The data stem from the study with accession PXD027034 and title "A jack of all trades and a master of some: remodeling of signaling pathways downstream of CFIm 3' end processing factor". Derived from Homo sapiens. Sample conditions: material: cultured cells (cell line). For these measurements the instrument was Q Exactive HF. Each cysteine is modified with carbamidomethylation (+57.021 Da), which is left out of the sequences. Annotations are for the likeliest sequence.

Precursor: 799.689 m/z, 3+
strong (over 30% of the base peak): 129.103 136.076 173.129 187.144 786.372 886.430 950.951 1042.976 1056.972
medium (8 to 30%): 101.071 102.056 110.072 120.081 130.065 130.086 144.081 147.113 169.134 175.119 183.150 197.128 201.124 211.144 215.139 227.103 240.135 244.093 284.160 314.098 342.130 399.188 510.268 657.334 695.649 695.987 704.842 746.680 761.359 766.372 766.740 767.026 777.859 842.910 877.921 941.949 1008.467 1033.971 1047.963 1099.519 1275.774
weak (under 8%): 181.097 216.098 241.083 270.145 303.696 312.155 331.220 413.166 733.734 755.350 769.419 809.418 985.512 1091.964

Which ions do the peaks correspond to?
187.144 a2, 1042.976 y17-H3PO4++, 886.430 y14++, 786.372 y12++, 136.076 imm. Y, 173.129 internal SI-CO, 950.951 y15++, 704.842 y11++, 767.026 precursor-H3PO4+++, 175.119 y1, 215.139 b2, 1008.467 y16++, 842.910 y13++, 110.072 imm. H, 941.949 y15-H2O++, 201.124 internal SI, 120.081 imm. F, 102.056 imm. E, 101.071 imm. Q, 399.188 b4-H3PO4, 777.859 y12-NH3++, 657.334 y5, 284.160 b3-H3PO4, 877.921 y14-NH3++, 197.128 b2-H2O, 510.268 y4, 1099.519 y18-H3PO4++, 1091.964 y17++, 216.098 internal SQ

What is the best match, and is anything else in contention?
  TLS(+79.97)DESIYNSQREHFFTSR (confidence 0.99)

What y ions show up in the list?
y1, y4, y5, y11, y12, y13, y14, y15, y16 and y17.